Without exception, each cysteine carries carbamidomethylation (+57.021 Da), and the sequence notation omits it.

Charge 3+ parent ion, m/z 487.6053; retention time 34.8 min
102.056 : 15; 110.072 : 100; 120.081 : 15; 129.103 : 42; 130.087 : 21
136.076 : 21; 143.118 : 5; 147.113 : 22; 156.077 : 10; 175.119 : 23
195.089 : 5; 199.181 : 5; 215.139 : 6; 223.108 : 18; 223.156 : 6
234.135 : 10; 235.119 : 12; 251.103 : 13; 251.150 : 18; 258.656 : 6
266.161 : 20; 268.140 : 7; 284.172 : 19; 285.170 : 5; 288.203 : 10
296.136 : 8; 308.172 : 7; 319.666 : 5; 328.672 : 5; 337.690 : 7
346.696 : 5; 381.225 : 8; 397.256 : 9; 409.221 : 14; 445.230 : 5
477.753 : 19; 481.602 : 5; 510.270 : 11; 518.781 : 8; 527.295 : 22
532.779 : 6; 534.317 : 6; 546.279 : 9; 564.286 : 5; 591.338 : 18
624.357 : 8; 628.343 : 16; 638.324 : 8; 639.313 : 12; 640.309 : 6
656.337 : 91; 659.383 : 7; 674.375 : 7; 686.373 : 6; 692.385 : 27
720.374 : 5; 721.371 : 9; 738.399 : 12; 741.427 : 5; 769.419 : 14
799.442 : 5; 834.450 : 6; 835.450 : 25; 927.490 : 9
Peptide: QRLEEITGHLHK [near certain]
Chemical formula: C63H105N21O19
Mass error: +3.1 ppm
Intensity explained: 69%
From protein: Methylenetetrahydrofolate reductase (NADPH) (MTHFR, P42898)
Location: 133-144
Observed mass: 1459.794 Da
Order taken from the database: Q1-R2, L3-E4
Fragment assignments: 102.056 = Imm-E | 110.072 = Imm-H | 129.103 = y1-18 | 130.087 = y1-17 | 147.113 = y1 | 195.089 = GH internal | 215.139 = IT internal | 223.156 = HL-28 internal | 251.150 = HL internal | 266.161 = y2-18 | 268.140 = b2-17 | 284.172 = y2 | 285.170 = b2 | 296.136 = TGH internal | 308.172 = GHL internal | 319.666 = b5-18^2 | 328.672 = b5^2 | 337.690 = y6-18^2 | 346.696 = y6^2 | 381.225 = b3-17 | 397.256 = y3 | 409.221 = ITGH internal | 445.230 = GHLH internal | 481.602 = precursor-18^3 | 510.270 = b4-17 | 527.295 = b4 | 532.779 = b9^2 | 534.317 = y4 | 591.338 = y5 | 628.343 = a5 | 638.324 = b5-18 | 639.313 = b5-17 | 656.337 = b5 | 674.375 = y6-18 | 692.385 = y6 | 741.427 = a6 | 769.419 = b6 | 927.490 = b8

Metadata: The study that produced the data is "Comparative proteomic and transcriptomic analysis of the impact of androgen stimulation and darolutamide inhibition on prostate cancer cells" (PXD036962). The sample originates from Homo sapiens. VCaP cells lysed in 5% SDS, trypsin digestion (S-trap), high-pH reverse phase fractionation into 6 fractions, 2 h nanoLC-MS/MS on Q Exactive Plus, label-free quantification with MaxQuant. The sample: strain: VCaP; material: prostate cancer cell line. Digestion was done with trypsin. The spectra come from Q Exactive Plus, and fragmentation was by HCD.